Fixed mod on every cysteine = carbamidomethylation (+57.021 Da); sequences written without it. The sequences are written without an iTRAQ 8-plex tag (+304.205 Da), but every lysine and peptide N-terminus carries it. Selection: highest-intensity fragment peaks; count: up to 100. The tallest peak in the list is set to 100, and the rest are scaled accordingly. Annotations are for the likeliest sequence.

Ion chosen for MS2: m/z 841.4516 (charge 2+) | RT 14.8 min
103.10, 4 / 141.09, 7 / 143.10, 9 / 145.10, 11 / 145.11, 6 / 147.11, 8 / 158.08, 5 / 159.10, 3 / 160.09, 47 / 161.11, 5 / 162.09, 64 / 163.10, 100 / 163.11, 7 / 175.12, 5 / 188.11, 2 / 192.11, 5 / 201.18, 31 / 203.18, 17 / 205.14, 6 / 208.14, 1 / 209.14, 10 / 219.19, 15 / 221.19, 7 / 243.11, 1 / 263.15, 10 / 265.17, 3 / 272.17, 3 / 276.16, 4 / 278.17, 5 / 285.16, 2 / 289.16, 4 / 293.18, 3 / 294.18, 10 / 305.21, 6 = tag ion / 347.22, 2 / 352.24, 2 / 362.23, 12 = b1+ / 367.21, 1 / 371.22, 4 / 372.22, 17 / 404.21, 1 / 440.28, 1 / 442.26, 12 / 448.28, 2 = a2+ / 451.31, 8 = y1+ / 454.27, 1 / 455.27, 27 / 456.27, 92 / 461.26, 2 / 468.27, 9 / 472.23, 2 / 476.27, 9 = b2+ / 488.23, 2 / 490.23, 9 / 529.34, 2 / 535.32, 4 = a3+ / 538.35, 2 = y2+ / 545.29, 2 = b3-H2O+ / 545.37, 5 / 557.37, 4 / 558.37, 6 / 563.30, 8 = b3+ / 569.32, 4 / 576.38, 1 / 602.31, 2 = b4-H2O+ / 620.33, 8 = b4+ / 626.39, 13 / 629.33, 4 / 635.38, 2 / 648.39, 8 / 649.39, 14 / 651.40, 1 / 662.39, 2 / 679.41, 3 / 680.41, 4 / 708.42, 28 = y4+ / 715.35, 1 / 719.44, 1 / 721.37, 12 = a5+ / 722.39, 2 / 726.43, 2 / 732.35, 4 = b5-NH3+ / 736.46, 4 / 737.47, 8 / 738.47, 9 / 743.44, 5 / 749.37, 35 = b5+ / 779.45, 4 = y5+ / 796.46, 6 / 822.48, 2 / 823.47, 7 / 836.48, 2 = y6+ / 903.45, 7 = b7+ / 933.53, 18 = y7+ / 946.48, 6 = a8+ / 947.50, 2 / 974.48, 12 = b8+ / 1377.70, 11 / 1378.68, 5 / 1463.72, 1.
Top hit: GNSGEPGAP(ox)GSK [0.75]
Measured neutral mass: 1680.889 Da

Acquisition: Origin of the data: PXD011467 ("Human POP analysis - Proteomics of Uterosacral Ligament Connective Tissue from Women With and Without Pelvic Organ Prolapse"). The sample comes from Homo sapiens. The sample: material: uterosacral ligament connective tissue. Proteins were cut into peptides with trypsin. The measurements were made on Q Exactive.